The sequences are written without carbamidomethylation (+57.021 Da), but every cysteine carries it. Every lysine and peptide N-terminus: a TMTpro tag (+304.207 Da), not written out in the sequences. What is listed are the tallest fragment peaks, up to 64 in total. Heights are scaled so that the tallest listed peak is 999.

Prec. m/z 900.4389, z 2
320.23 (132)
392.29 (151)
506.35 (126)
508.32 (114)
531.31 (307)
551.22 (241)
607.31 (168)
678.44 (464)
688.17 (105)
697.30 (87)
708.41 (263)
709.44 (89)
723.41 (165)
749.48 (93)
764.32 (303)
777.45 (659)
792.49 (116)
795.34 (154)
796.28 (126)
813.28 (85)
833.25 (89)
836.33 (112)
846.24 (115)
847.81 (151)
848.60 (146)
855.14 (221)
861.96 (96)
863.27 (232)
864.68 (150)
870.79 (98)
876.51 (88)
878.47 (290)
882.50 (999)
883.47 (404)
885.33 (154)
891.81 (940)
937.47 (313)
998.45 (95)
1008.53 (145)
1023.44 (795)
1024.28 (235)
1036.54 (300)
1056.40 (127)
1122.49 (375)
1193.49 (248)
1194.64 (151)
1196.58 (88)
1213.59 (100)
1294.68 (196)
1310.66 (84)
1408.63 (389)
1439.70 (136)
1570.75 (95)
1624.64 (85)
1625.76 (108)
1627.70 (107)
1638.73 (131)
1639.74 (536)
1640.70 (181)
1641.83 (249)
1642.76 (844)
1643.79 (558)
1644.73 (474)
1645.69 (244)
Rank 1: SNTAVCVCNESVR (0.99)
Calculated mass: 1798.8627 Da
Error: +0.3 ppm
Backbone bonds with an ion: 11 of 12
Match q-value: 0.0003
Source protein: Rho GTPase-activating protein 21 (ARHGAP21, Q5T5U3)
Residues: 260-272
Organism: Homo sapiens
Observed mass: 1798.863 Da
Order taken from the database: S11-V12
Labelled peaks: 392.29: b1, 506.35: b2, 607.31: b3, 678.44: b4, 749.48: a5, 764.32: y6, 777.45: b5, 863.27: y7, 891.81: precursor-H2O++, 937.47: b6, 1008.53: a7, 1023.44: y8, 1024.28: y8 isotope, 1036.54: b7, 1122.49: y9, 1193.49: y10, 1194.64: y10 isotope, 1196.58: b8, 1294.68: y11, 1310.66: b9, 1408.63: y12, 1439.70: b10, 1625.76: b12

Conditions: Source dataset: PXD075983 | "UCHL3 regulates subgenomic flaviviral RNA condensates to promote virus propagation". Species sampled: Homo sapiens. The study asks which host proteins associate with Zika virus subgenomic flaviviral RNA (sfRNA) during infection. HEK293 cells expressing a BoxB-tagged sfRNA or a control RNA motif together with the BASU biotin ligase were infected with Zika virus or mock-infected, and biotinylated proteins were captured on streptavidin and quantified by isobaric-labelled LC-MS/MS. Sample conditions: strain: HEK293; material: streptavidin pulldown of cell lysate; extract: biotinylated proteins (BASU proximity labelling, streptavidin enrichment); mixed conditions: ZIKV sfRNA-BoxB or control RNA motif, Zika virus or mock infection. The sample was digested using trypsin. The mass spectrometer used was Q Exactive HF, with CID as the fragmentation method. Fragment masses are of low resolution, good to about 0.5 m/z.